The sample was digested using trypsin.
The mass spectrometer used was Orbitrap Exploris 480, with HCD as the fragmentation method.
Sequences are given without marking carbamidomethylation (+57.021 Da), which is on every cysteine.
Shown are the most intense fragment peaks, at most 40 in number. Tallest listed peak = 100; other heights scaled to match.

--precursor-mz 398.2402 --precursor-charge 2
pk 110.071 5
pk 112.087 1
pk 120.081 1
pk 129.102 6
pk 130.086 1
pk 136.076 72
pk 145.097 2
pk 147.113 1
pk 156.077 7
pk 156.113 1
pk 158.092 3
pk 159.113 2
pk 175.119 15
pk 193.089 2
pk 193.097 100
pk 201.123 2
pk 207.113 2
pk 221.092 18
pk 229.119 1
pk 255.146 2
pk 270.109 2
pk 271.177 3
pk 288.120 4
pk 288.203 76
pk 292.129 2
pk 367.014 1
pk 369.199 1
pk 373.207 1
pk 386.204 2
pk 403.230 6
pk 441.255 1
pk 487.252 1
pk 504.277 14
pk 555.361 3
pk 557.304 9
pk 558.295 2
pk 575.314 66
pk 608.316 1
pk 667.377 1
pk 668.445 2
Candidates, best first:
- KADLLVH 0.35
- another sequence or form 0.65
Precursor neutral mass: 794.466 Da
Fragment annotation:
y1: 156.077
imm(H): 110.071
y2: 255.146
y6: 667.377